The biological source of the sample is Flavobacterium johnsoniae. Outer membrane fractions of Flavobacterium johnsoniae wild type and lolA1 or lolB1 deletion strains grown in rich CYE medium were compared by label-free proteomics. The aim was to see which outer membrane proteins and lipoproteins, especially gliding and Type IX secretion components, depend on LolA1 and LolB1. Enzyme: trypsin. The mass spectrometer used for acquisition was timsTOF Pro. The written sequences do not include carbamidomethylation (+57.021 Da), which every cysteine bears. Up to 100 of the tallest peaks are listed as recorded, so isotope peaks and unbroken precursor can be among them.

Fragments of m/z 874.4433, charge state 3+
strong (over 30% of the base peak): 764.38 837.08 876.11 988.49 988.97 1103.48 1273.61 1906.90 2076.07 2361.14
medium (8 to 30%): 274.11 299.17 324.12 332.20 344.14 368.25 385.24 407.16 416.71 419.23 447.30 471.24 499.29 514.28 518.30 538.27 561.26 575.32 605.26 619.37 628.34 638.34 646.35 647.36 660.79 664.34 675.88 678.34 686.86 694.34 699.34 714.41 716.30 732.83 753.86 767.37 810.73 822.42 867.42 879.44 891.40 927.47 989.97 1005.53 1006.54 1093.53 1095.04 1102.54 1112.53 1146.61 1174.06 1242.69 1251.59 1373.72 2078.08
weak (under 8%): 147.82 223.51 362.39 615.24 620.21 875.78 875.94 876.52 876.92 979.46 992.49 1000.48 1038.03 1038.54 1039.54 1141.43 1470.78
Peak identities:
694.34	y7
1470.78	y14
879.44	y17++ +DTA
988.49	y19++ +AM[+15.9949]
1038.03	y20++ +V
2361.14	y23 +ASQ
332.20	b3 +LFA
419.23	b4 +S
646.35	b6 +QV
979.46	b9 +AM[+15.9949]D
927.47	y9-NH3
1093.53	y21-NH3++
628.34	b6-H2O
647.36	b6 M+1
1038.54	y20++ M+1
Peptide: LFASQVAM[+15.9949]DTAVEAVQIHGGNGYVK [90%]
Mods: oxidation on M8 | Molecular formula: C115H181N31O37S | Mass error: +4.8 ppm | Share of listed intensity explained: 19% | Order taken from the database: L1-F2, A7-M8, T10-A11, V12-H18, G19-K25